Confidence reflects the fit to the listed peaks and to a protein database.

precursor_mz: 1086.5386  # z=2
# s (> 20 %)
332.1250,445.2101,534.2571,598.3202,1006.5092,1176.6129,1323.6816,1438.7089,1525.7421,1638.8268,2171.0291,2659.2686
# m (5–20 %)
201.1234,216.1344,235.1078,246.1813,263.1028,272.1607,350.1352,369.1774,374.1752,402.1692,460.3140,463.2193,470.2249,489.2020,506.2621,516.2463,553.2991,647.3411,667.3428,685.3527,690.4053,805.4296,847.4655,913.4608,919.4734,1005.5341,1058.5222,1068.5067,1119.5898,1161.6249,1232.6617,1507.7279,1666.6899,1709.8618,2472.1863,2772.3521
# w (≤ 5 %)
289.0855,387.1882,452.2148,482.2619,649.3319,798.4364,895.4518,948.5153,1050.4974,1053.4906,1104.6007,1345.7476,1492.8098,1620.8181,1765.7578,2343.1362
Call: DFSLAISDFGISNDTETIVK 99%
PTMs: none | Calculated monoisotopic mass: 2171.0634 Da | Precursor error: -0.3 ppm | Bonds covered: 15 of 19 | Protein match: Transcriptional modulator WTM1 (WTM1, Q12363) | Location: 171-190 | Organism: Saccharomyces cerevisiae | Precursor neutral mass: 2171.063 Da
What each peak is: 201.1234 [internal SL]; 235.1078 [a2]; 246.1813 [y2]; 263.1028 [b2]; 272.1607 [internal SLA]; 332.1250 [b3-H2O]; 350.1352 [b3]; 387.1882 [internal AISD]; 445.2101 [b4-H2O]; 460.3140 [y4]; 463.2193 [b4]; 506.2621 [a5]; 516.2463 [b5-H2O]; 534.2571 [b5]; 647.3411 [b6]; 690.4053 [y6]; 805.4296 [y7]; 919.4734 [y8]; 1006.5092 [y9]; 1053.4906 [b10]; 1119.5898 [y10]; 1176.6129 [y11]; 1323.6816 [y12]; 1438.7089 [y13]; 1507.7279 [y14-H2O]; 1525.7421 [y14]; 1620.8181 [y15-H2O]; 1638.8268 [y15]; 1709.8618 [y16]

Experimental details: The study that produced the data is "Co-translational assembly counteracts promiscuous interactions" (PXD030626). The analysed material came from Saccharomyces cerevisiae. The sample: material: affinity pull-down eluate. Enzyme used for proteolysis: trypsin. Note that the instrument was Orbitrap Fusion Lumos. Multiply charged fragments may be listed at their singly charged m/z, since the data were charge-deconvoluted.